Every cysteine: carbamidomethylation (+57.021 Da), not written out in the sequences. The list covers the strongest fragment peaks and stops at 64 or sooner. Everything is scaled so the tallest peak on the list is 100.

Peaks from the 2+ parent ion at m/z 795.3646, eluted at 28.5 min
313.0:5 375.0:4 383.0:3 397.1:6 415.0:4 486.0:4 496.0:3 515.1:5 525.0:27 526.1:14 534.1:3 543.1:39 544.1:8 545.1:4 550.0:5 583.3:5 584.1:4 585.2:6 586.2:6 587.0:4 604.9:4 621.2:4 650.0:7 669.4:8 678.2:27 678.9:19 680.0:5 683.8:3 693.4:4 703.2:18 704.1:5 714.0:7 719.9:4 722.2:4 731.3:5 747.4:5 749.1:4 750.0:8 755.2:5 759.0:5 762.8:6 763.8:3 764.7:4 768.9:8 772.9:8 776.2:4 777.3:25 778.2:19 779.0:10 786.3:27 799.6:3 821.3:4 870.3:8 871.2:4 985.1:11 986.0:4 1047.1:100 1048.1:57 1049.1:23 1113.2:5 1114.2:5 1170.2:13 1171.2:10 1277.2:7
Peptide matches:
- ALQTEPEAAECASGR, 0.99
PTMs: only the fixed ones
Elemental formula: C63H104N20O26S
Theoretical neutral mass: 1588.7151 Da
Mass error: -0.3 ppm
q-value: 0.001
Measured neutral mass: 1588.715 Da
Termini: one end was not made by the enzyme
Residues whose order the peaks leave open: A1-L2, T4-E5, P6-A8, C11-R15
Fragment assignments:
y5 550.0
y6 678.9
y7 750.0
y10 1047.1
y12 1277.2
y13(2+) 703.2
b3 313.0
b5 543.1
b4-NH3 397.1
b5-H2O 525.0
p-H2O(2+) 786.3
b5 13C 544.1
y6 13C 680.0
y10 13C 1048.1

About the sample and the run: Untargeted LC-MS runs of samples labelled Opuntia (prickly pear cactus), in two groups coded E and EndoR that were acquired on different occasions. The peptides result from digestion with trypsin. Dissociation method: CID. MS2 resolution: low (0.5 m/z tolerance).